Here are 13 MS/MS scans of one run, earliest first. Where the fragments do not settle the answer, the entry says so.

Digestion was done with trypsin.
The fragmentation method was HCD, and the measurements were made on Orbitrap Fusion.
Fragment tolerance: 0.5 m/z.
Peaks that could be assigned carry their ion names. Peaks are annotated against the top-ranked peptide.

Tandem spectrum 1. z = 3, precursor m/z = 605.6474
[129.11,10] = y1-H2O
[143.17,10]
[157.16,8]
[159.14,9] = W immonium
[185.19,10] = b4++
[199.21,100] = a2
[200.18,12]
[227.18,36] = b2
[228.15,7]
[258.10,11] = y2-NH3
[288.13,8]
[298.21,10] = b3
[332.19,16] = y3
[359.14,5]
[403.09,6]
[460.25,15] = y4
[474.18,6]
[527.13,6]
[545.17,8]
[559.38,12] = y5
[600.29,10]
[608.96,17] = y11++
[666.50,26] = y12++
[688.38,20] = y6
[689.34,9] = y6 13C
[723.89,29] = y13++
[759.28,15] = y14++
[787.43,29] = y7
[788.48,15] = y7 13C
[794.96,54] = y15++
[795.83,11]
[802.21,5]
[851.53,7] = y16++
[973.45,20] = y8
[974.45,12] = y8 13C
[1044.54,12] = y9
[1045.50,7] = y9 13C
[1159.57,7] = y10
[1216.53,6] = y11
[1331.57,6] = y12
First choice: IIAADN[Deamidated]GDAWVEVKGQK
P(correct): 99%

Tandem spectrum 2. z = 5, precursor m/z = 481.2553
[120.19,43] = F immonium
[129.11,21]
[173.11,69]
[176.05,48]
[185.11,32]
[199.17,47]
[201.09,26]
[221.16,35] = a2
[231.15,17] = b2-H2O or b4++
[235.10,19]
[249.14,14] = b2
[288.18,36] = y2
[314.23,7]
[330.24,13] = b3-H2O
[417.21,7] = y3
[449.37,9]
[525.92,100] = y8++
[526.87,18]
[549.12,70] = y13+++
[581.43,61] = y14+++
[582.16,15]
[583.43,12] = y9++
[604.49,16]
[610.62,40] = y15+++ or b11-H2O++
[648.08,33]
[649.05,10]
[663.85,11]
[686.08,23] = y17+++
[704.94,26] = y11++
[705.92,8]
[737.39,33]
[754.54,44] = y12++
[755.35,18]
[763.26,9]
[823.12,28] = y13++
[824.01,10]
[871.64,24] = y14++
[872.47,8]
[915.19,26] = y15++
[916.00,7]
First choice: FTVLISPHVN[Deamidated]KDARDQYEIR
P(correct): 50%
Close rivals: FTVLISPHVNKDARDQ[Deamidated]YEIR, probability 40%
Too few site-determining ions to place the modification firmly.

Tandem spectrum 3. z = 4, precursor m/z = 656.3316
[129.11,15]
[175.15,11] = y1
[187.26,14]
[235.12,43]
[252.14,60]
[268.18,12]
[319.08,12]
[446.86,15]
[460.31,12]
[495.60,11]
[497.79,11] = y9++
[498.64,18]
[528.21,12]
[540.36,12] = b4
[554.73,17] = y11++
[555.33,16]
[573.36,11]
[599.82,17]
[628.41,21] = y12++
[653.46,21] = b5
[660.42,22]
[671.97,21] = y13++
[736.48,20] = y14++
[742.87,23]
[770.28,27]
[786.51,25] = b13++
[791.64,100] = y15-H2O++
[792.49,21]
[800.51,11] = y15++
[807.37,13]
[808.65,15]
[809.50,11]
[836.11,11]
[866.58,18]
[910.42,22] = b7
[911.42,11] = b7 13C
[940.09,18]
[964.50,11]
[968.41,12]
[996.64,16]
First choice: QK[Acetyl]QLLQELQESFGGPTGEHNSPR
P(correct): 50%
Close rivals: [Acetyl]-QKQLLQELQESFGGPTGEHNSPR, probability 35%
Too few site-determining ions to place the modification firmly.

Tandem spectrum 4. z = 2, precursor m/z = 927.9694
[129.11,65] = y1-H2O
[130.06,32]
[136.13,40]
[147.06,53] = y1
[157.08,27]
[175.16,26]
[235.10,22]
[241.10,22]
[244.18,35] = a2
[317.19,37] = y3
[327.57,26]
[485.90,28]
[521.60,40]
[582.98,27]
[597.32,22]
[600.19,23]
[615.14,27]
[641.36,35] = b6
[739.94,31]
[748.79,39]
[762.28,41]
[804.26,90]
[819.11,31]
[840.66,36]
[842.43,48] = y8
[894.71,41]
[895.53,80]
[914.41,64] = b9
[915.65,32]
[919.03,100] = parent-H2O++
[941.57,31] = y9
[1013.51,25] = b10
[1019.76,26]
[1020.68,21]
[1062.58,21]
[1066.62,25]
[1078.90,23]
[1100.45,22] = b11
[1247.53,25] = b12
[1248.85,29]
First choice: N[Deamidated]RGLAQGTDVSFGSFGLK
P(correct): 55%
Close rivals: NRGLAQ[Deamidated]GTDVSFGSFGLK, probability 35%
Too few site-determining ions to place the modification firmly.

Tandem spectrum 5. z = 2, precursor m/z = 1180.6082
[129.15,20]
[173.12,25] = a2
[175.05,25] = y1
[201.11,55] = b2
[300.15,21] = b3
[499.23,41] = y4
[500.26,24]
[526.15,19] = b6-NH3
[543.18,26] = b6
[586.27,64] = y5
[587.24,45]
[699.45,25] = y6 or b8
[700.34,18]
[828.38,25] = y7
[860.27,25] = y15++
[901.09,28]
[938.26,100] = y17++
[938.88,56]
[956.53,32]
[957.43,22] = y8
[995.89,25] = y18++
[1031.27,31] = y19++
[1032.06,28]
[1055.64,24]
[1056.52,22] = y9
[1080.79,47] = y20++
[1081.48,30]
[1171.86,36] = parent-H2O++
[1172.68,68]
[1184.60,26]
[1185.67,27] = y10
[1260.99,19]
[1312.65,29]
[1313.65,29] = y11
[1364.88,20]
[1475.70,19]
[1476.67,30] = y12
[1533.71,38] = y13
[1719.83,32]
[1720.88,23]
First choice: TVVADGVGQGYKEVQ[Deamidated]EISPNLR
P(correct): 80%
Close rivals: TVVADGVGQ[Deamidated]GYKEVQEISPNLR, probability 5%
Too few site-determining ions to place the modification firmly.

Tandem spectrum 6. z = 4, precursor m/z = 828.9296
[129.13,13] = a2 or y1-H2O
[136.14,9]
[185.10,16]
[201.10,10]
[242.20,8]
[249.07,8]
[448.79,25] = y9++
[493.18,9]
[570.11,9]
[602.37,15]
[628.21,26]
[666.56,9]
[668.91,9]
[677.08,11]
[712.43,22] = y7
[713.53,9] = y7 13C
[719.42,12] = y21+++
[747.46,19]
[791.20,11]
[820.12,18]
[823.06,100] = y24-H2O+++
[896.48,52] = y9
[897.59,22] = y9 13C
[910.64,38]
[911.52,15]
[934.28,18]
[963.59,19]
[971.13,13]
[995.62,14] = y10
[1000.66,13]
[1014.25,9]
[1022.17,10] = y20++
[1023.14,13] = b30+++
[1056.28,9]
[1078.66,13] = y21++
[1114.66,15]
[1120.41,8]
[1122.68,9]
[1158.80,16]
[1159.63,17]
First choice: VGDKVEAEQSLITVEGDKASMEVPSPQAGIVK selected as M+1
P(correct): 60%
Close rivals: VGDKVEAEQ[Deamidated]SLITVEGDKASMEVPSPQAGIVK, probability 25%
Deamidation and a 13C precursor both add about 1 Da.

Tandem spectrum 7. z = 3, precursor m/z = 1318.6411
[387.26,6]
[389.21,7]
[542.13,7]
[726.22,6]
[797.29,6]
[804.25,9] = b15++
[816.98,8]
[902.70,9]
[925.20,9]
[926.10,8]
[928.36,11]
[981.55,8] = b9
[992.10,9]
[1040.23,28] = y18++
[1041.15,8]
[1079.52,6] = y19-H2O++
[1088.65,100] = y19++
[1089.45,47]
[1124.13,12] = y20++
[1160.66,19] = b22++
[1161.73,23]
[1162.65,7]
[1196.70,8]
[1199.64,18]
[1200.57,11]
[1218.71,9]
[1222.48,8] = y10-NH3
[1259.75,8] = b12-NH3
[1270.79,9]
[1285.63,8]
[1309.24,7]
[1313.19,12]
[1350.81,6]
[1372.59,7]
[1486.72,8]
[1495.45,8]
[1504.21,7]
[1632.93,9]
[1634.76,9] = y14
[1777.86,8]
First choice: YTAGTPYKVPPTQSN[Deamidated]TAPPPYSPSPNPYQTAMYPIR
P(correct): 25%
Close rivals: YTAGTPYKVPPTQSNTAPPPYSPSPNPYQTAMYPIR selected as M+1, probability 20%; YTAGTPYKVPPTQ[Deamidated]SNTAPPPYSPSPNPYQTAMYPIR, probability 5%
Deamidation and a 13C precursor both add about 1 Da.

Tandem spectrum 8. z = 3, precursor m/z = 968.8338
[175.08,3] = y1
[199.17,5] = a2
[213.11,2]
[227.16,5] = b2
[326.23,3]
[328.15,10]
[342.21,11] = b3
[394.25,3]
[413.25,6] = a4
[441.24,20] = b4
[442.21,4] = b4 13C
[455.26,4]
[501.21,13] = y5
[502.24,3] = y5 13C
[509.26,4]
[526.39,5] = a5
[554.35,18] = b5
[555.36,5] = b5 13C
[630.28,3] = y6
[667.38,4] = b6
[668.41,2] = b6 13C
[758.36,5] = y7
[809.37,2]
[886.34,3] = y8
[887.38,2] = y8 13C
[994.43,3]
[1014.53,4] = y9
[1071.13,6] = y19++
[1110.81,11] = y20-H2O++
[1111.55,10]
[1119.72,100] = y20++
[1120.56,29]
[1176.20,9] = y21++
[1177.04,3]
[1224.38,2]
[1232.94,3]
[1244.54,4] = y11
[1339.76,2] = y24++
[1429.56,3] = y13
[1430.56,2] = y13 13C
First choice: ILDVLIPPAKNN[Deamidated]WGQTEQQQEPSAAR
P(correct): 40%
Close rivals: ILDVLIPPAKNNWGQ[Deamidated]TEQQQEPSAAR, probability 35%; ILDVLIPPAKN[Deamidated]NWGQTEQQQEPSAAR, probability 15%
Too few site-determining ions to place the modification firmly.

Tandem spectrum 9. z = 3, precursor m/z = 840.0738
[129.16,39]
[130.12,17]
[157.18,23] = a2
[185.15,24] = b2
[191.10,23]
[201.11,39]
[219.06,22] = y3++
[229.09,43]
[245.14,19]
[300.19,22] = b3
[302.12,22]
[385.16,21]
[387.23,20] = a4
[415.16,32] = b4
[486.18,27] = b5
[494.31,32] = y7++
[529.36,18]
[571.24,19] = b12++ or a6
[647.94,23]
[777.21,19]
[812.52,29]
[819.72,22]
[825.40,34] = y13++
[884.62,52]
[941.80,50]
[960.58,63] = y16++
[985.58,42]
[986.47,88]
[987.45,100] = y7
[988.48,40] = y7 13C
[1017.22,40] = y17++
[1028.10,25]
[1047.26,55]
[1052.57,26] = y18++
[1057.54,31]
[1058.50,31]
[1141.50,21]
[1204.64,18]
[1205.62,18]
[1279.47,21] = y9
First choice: LADDALNGVTGLVEYHEHFN[Deamidated]RF
P(correct): 45%
Close rivals: LADDALNGVTGLVEYHEHFNR[Deamidated]F, probability 15%; LADDALN[Deamidated]GVTGLVEYHEHFNRF, probability 10%
Too few site-determining ions to place the modification firmly.

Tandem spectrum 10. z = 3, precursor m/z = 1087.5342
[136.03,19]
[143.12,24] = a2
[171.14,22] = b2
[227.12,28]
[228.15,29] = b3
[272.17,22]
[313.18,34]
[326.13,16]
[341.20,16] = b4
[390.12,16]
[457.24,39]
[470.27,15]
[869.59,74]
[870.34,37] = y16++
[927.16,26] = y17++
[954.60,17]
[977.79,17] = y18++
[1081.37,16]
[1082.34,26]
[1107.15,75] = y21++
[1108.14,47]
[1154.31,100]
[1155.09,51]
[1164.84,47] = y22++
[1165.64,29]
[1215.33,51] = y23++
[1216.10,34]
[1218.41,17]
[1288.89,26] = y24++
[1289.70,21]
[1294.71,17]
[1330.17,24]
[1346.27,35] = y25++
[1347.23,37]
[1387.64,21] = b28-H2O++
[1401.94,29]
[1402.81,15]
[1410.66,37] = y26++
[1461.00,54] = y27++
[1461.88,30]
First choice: VAGITQDFTDGTTTNTGRGLDVAISQN[Deamidated]GFFR
P(correct): 20%
Close rivals: VAGITQDFTDGTTTN[Deamidated]TGRGLDVAISQNGFFR, probability 15%
Too few site-determining ions to place the modification firmly.

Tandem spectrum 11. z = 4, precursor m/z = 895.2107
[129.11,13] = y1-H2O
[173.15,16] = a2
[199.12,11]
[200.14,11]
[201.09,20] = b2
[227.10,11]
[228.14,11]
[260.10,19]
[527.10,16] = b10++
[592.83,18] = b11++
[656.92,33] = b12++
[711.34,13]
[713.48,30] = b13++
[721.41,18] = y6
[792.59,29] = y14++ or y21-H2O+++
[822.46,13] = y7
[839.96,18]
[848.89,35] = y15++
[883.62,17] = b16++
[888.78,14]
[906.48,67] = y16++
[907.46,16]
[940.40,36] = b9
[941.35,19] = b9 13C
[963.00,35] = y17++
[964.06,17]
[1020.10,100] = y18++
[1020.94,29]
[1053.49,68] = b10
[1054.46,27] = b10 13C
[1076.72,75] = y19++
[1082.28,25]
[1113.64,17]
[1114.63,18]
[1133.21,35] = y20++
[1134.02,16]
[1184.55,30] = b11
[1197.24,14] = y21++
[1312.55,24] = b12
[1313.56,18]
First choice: SLIAGHMTEIMQLLNLDLADDSLMETPHRIAK selected as M+1
P(correct): 90%

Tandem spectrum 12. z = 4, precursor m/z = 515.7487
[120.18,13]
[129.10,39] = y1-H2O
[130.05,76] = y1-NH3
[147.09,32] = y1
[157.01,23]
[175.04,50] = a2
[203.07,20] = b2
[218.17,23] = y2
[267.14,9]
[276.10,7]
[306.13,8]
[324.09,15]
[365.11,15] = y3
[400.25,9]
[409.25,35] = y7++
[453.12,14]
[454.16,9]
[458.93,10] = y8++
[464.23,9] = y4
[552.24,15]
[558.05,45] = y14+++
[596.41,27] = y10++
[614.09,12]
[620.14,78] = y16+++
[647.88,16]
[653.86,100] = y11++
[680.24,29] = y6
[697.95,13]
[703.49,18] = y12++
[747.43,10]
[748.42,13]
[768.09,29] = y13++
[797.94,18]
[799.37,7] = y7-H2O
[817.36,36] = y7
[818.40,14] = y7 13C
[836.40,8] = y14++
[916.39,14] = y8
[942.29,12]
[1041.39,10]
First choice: TTGEHEVN[Deamidated]FQVHSEVFAK
P(correct): 85%
Close rivals: TTGEHEVNFQ[Deamidated]VHSEVFAK, probability 10%
Too few site-determining ions to place the modification firmly.

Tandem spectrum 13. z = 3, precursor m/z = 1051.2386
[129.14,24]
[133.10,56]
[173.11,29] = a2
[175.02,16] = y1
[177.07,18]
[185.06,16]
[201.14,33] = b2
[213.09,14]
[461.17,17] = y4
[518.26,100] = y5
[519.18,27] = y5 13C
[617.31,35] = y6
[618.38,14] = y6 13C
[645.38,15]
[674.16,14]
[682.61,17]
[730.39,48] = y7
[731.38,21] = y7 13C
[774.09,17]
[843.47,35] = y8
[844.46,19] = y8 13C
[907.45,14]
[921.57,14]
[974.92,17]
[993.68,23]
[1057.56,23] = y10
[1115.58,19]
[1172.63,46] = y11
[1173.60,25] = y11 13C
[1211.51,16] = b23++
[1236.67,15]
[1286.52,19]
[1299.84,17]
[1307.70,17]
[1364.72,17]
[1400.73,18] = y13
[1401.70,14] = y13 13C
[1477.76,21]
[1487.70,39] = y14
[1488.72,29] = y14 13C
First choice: SIEPLK[Carbamyl]VALQDAGLSVSDIDDVILVGGQTR
P(correct): 35%